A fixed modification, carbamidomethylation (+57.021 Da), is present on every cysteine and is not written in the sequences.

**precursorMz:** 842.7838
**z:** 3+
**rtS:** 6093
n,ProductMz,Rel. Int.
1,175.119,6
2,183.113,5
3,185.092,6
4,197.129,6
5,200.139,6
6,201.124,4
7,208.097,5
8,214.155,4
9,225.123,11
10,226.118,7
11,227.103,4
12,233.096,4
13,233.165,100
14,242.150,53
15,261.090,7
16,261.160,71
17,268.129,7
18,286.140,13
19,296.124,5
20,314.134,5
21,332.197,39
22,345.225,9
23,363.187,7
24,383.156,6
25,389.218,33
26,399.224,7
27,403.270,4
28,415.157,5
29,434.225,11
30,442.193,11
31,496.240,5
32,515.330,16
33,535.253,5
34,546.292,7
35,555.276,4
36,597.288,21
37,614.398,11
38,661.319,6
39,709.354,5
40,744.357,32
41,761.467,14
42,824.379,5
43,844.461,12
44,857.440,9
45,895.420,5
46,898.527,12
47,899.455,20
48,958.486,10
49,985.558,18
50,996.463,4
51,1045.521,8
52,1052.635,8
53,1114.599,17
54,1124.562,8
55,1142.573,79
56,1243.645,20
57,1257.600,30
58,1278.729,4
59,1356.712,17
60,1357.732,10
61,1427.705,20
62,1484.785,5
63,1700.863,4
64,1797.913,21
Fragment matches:
y1	175.119
y3	345.225
y5	515.330
y6	614.398
y7	761.467
y8	898.527
y9	985.558
y10	1114.599
y11	1243.645
y13	1484.785
y15	1700.863
y16	1797.913
y16(2+)	899.455
b2	242.150
b3	389.218
b2-NH3	225.123
a2	214.155
internal PSE-H2O	296.124
internal PSE	314.134
internal PSEQ	442.193
internal PSEQL	555.276
Peptide matches: {"LQFIQVPSEQLEESHFVGIGLR": "secure"}
Modified residues: none
Monoisotopic mass: 2525.3278 Da
Mass error: +0.7 ppm
Share of listed intensity explained: 32%
Order taken from the database: L1-Q2, I4-V6, S8-E9, Q10-L11, G18-I19, G20-L21

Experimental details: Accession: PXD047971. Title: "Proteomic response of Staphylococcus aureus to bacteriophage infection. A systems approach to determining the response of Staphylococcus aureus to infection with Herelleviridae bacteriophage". The sample was prepared from Staphylococcus aureus. Recorded for this sample: strain: SA191REV (sequence type 239); material: cells; medium: LB. The sample was digested using trypsin. Acquired on Q Exactive HF.